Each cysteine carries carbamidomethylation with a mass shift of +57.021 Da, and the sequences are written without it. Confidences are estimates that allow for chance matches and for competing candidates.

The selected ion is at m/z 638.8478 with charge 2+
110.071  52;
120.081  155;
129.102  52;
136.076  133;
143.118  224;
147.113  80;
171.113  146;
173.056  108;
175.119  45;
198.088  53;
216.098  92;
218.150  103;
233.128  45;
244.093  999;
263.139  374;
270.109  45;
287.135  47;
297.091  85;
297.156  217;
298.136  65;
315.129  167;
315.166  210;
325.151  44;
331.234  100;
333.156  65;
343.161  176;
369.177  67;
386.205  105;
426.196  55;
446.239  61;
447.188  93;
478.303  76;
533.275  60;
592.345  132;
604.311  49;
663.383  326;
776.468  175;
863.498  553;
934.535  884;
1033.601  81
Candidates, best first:
#1 GDAVASIANFLAK | 99%
Matched intensity: 75%
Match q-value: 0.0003
Precursor neutral mass: 1275.681 Da
Interpreted peaks:
ion	m/z
Imm-F	120.08
y(1)-H2O+	129.10
int(AV-CO)	143.12
y(1)+	147.11
int(AV)	171.11
b(2)+	173.06
a(3)+	216.10
y(2)+	218.15
b(3)+	244.09
a(4)+	315.17
b(4)-H2O+	325.15
y(3)+	331.23
int(ANF)	333.16
b(4)+	343.16
int(SIAN)	386.21
int(IANF)	446.24
y(4)+	478.30
y(5)+	592.35
y(6)+	663.38
y(7)+	776.47
y(8)+	863.50
y(9)+	934.54
y(10)+	1033.60

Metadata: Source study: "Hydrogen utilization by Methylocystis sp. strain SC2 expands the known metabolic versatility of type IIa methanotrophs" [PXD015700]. The sample was sourced from Methylocystis hydrogenophila. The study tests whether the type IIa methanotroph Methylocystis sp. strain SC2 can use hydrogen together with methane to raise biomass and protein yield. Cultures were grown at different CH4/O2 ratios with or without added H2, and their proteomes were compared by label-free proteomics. Sample details: strain: SC2; material: cells. For digestion, trypsin was used. The peptides were measured on Q Exactive.